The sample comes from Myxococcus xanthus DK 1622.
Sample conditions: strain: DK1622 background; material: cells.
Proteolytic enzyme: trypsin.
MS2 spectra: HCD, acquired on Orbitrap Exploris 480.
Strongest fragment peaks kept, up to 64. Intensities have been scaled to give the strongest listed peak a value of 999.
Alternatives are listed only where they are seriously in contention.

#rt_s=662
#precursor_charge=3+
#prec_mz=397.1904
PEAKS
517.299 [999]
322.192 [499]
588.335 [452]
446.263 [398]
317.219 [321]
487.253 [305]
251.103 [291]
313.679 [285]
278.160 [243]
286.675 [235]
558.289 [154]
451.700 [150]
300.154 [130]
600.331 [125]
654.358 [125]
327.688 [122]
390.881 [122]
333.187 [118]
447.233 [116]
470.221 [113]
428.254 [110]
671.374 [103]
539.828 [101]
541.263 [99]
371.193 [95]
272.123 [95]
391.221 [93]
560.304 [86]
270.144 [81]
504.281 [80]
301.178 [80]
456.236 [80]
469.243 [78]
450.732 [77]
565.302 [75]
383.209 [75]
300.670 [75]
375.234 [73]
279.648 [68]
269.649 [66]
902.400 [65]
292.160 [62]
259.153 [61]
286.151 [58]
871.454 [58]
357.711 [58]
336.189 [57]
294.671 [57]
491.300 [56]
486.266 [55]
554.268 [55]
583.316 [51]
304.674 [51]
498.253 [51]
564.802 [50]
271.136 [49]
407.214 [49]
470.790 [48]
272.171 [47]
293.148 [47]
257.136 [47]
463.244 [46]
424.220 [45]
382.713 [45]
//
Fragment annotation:
y3 +SAR: 333.19
y4 +I: 446.26
y5 +A: 517.30
y5 2+: 259.15
y6 +H: 654.36
y6 2+: 327.69
y8 2+ +EQ: 456.24
y4-H2O: 428.25
y7-H2O 2+: 382.71
y8-H2O 2+: 447.23
a2: 251.10
Shortlist:
1. DYEQHAISAR (confidence 0.98)
Modifications: none
Elemental formula: C50H76N16O18
Theoretical neutral mass: 1188.5523 Da
Taxon: Myxococcus xanthus
Measured neutral mass: 1188.549 Da
Order not fixed by the main ion series: D1-Y2, E3-Q4, S8-R10